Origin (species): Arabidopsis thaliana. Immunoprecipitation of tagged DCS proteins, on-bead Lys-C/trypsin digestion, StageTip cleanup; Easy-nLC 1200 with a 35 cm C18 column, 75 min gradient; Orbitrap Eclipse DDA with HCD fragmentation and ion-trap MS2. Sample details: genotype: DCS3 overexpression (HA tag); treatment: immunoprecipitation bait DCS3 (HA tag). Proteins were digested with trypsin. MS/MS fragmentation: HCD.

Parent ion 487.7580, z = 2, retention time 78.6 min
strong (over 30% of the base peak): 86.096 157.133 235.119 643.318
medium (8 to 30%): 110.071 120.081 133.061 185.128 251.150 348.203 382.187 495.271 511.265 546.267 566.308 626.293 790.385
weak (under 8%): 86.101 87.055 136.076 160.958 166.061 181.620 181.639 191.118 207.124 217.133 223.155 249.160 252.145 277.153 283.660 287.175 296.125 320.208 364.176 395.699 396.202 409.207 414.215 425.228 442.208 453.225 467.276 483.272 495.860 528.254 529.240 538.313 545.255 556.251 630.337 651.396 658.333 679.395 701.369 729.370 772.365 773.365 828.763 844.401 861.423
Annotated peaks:
mz,ion
133.06,y1 +N
296.13,y2 +Y
409.21,y3 +L
546.27,y4 +H
643.32,y5 +P
790.39,y6 +F
395.70,y6++
861.42,y7 +A
185.13,b2 +IA
566.31,b5 +FPH
283.66,b5++
679.40,b6 +L
528.25,y4-H2O
529.24,y4-NH3
626.29,y5-NH3
773.37,y6-NH3
844.40,y7-NH3
157.13,a2
538.31,a5
651.40,a6
207.12,int(PH-CO)
223.16,int(HL-CO)
235.12,int(PH)
249.16,int(LY-CO)
251.15,int(HL)
277.15,int(LY)
348.20,int(PHL)
382.19,int(FPH)
414.22,int(HLY)
453.23,int(AFPH)
495.27,int(FPHL)
511.27,int(PHLY)
86.10,imm(L/I)
87.06,imm(N)
110.07,imm(H)
120.08,imm(F)
136.08,imm(Y)
Candidate: IAFPHLYN (confidence 99%)
Calculated monoisotopic mass: 973.5022 Da
Precursor mass error: -0.7 ppm
Explained intensity: 87%
Bond coverage: 7 of 7
Order not fixed by the main ion series: none